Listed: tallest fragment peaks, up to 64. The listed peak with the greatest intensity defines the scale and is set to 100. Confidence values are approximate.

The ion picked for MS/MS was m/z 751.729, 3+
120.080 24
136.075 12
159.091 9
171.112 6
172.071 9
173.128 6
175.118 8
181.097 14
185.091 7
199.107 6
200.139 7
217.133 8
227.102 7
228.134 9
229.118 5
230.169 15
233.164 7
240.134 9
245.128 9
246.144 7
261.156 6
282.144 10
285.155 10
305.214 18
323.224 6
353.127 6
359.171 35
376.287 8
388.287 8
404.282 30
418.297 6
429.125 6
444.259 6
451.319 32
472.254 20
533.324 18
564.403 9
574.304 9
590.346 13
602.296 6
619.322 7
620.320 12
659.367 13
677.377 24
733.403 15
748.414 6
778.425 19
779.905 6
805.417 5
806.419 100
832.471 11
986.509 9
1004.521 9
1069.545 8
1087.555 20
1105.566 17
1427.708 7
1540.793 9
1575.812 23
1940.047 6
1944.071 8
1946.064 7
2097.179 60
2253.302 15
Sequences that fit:
* (tmtpro)-VEGSEPTTPFNLFIGNLN, 90%
Modified residues: a TMTpro tag on the N-terminus
Calculated mass: 2252.1650 Da
Explained intensity: 48%
Bond coverage: 8 of 17
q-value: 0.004
Neutral mass: 2252.165 Da
Interpreted peaks: 120.080 is immonium F, 228.134 is y2-H2O, 229.118 is y2-NH3, 246.144 is y2, 285.155 is int(IGN), 305.214 is intact tag, 359.171 is int(PFN), 376.287 is a1, 404.282 is b1, 472.254 is int(PFNL), 533.324 is b2, 590.346 is b3, 619.322 is int(PFNLF), 659.367 is b4-H2O, 677.377 is b4, 778.425 is a5, 806.419 is b5, 986.509 is b7-H2O, 1004.521 is b7, 1087.555 is b8-H2O, 1105.566 is b8

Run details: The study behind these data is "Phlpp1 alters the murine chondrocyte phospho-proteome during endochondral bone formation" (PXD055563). The biological material was derived from Mus musculus. Proteins were proteolysed with trypsin. Acquisition was done on Orbitrap Fusion Lumos.